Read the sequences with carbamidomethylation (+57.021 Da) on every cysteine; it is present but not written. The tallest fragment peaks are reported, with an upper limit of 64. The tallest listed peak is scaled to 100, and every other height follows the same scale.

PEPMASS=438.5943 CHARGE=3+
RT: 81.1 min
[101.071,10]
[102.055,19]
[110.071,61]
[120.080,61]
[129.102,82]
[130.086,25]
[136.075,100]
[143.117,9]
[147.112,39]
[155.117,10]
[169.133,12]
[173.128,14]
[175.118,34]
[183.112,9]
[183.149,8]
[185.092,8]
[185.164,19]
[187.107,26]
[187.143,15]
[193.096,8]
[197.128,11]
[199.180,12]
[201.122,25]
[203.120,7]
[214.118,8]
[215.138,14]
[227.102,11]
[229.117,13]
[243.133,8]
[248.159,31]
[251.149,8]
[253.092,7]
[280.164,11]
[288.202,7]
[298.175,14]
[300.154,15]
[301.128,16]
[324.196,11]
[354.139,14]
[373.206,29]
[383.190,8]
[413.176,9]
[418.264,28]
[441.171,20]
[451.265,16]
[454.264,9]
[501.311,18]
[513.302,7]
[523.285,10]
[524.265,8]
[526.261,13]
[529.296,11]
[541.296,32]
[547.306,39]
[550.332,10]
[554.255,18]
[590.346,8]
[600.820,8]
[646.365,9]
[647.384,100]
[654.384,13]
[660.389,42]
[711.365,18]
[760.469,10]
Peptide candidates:
1. DKPSIIIEGLTK (almost certain)
PTMs: none | Formula: C59H104N14O19 | Monoisotopic mass: 1312.7602 Da | Error: +0.6 ppm | Backbone bonds with an ion: 6 of 11 | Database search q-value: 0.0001 | Source protein: Poly [ADP-ribose] polymerase (parp14rs1, A0A671VZ19) | Location: 1480-1491 | Residues the ladder does not order: D1-I5, G9-L10
Assignments: 102.055 is immonium E; 129.102 is y1-H2O; 130.086 is y1-NH3; 147.112 is y1; 201.122 is y4-NH3(2+); 227.102 is b2-NH3; 248.159 is y2; 280.164 is PSI-H2O internal; 298.175 is PSI internal; 300.154 is IEG internal; 418.264 is y4; 513.302 is a5; 523.285 is b5-H2O; 524.265 is b5-NH3; 529.296 is y5-H2O; 541.296 is b5; 547.306 is y5; 654.384 is b6; 660.389 is y6
Apparently also in the isolation window: LSTDHIPVLYR [z=3] - 175.118 is y1; 451.265 is y3; 550.332 is y4; 554.255 is b5; 647.384 is y5; 760.469 is y6

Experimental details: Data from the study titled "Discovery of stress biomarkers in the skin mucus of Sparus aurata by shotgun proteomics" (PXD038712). Sample: Sparus aurata. Sample conditions: material: skin mucus; treatment: hypoxia. Proteolysis was carried out with trypsin. MS/MS acquired on Q Exactive.